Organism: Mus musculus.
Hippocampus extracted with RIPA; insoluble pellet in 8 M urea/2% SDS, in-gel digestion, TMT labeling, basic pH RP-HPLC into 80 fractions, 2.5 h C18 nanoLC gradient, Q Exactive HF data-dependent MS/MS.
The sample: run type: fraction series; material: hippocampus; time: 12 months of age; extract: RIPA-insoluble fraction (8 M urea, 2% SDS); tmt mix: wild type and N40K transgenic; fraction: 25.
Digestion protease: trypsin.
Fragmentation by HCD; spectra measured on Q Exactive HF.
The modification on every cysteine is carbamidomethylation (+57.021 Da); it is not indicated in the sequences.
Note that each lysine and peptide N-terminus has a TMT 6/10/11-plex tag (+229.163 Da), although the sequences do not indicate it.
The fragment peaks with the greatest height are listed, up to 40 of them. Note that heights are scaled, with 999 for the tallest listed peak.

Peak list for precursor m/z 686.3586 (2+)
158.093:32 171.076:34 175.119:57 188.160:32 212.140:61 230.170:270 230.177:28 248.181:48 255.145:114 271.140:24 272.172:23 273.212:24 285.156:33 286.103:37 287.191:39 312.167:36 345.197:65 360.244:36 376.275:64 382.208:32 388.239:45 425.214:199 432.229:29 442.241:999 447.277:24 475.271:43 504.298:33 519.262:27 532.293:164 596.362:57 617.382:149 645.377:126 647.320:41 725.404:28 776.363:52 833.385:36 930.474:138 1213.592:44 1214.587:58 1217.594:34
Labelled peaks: 376.275 is y1 | 596.362 is y3 | 725.404 is y4 | 345.197 is b1 | 432.229 is b2 | 519.262 is b3 | 647.320 is b4 | 776.363 is b5 | 833.385 is b6 | 230.170 is intact tag
Best hit: DSSQEGYK
P(correct): 0.90
Calculated mass: 1370.7084 Da
Mass error: -4.2 ppm
Explained intensity: 20%
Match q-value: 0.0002
Precursor neutral mass: 1370.703 Da
Order not fixed by the main ion series: none